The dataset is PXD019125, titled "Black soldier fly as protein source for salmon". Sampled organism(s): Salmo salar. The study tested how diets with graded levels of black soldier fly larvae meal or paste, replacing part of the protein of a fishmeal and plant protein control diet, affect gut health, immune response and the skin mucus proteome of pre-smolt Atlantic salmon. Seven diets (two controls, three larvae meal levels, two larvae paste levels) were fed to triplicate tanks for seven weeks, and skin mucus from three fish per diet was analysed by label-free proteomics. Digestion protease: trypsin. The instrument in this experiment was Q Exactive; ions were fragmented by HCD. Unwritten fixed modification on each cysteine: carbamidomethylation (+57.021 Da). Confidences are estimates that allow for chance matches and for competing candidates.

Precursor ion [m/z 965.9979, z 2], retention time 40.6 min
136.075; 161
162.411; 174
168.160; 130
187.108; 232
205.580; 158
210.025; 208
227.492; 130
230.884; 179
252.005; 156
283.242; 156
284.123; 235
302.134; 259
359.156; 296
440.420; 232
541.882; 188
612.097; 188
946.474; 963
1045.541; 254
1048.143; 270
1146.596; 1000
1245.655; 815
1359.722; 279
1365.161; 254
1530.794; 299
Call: DVSVGDIVTVGECRPLSK
Estimated confidence: highly likely, 90%
Could also be: none close
Modifications: only the fixed ones
Formula: C81H139N23O29S
Monoisotopic mass: 1929.9830 Da
Mass error: -0.9 ppm
Cleavages seen: 6 of 17
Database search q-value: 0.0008
Neutral mass: 1929.981 Da
Annotated peaks: 1146.596 = y10; 946.474 = y8; 1245.655 = y11; 1530.794 = y14; 359.156 = internal-SVGD; 302.134 = b3; 1045.541 = y9; 284.123 = b3-H2O; 187.108 = a2